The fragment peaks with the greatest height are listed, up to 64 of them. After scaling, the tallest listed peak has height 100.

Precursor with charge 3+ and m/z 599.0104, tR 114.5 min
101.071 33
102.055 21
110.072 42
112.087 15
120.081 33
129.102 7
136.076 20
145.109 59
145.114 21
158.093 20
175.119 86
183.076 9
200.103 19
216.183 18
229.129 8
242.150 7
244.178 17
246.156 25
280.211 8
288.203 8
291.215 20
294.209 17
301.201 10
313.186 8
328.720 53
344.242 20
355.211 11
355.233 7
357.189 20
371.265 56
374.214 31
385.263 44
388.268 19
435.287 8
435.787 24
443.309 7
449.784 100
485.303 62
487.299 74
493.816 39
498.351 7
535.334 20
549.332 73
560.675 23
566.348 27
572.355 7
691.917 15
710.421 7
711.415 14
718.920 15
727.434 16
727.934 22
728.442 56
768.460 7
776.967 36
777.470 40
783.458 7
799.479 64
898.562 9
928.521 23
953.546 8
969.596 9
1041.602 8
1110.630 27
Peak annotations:
175.119  y1 +R
246.156  y2 +A
374.214  y3 +Q
487.299  y4 +I
728.442  y6 +QI
799.479  y7 +A
928.521  y8 +E
1041.602  y9 +L
244.178  b1 +[iTRAQ4plex]-V
294.209  b3++ +AK[iTRAQ4plex]
158.093  y1-NH3
229.129  y2-NH3
357.189  y3-NH3
1110.630  y10-H3PO4
691.917  y11-H3PO4++
727.434  y12-H3PO4++
328.720  b4-H3PO4++
385.263  b5-H3PO4++
898.562  b6-H3PO4
449.784  b6-H3PO4++
969.596  b7-H3PO4
485.303  b7-H3PO4++
549.332  b8-H3PO4++
216.183  a1
566.348  precursor-H3PO4+++
200.103  int(AQ)
242.150  int(QI)
313.186  int(AQI)
344.242  int(AK[iTRAQ4plex])
355.233  int(QII)
101.071  Q immonium
102.055  E immonium
112.087  R-NH3 immonium
145.109  cleaved tag
727.934  y12-H3PO4++ M+1
Interpretation: [iTRAQ4plex]-VAK[iTRAQ4plex]S[Phospho]LEAQIIQAR (high, 99%)
Modifications: an iTRAQ 4-plex tag on the N-terminus, an iTRAQ 4-plex tag on K3 and phosphorylation on S4
Bonds covered: 10 of 12
Protein's organism: Mus musculus

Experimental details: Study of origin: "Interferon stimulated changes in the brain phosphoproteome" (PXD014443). The sample is from Mus musculus. Recorded for this sample: material: primary astrocytes; extract: singly phosphorylated peptides; fraction: 2. Proteins were subjected to digestion with trypsin. MS/MS acquired on Q Exactive.